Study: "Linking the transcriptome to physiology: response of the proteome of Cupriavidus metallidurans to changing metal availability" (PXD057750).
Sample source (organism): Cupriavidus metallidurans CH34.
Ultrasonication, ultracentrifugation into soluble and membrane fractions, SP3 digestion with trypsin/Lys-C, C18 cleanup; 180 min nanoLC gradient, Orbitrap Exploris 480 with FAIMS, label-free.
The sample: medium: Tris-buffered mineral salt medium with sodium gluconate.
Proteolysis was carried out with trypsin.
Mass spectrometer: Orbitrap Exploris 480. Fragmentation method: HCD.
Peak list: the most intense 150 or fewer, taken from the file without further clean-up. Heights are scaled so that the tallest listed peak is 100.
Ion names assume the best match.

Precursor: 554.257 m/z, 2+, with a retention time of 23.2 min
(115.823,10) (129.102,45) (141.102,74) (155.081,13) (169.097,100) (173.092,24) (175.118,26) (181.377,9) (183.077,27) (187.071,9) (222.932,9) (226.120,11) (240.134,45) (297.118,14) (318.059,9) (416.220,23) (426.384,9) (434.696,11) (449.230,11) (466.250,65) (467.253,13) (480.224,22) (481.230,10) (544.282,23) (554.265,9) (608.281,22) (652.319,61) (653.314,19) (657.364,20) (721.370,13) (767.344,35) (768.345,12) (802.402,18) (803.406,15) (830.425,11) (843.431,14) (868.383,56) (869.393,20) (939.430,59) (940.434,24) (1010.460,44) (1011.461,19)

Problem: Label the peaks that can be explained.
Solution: y1 +R 175.118; y4 +PHG 466.250; y6 +GE 652.319; y7 +D 767.344; y8 +T 868.383; y8(2+) 434.696; y9 +A 939.430; y10 +A 1010.460; b2 +PA 169.097; b3 +A 240.134; y4-17 449.230; a2 141.102; precursor(2+) 554.265; int(AT-18) 155.081; int(AT) 173.092; int(GE) 187.071; y4 13C 467.253; y7 13C 768.345; y8 13C 869.393; y9 13C 940.434; y10 13C 1011.461

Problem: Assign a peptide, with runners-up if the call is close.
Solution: PAATDGEPHGR
Match confidence: fairly high, 90%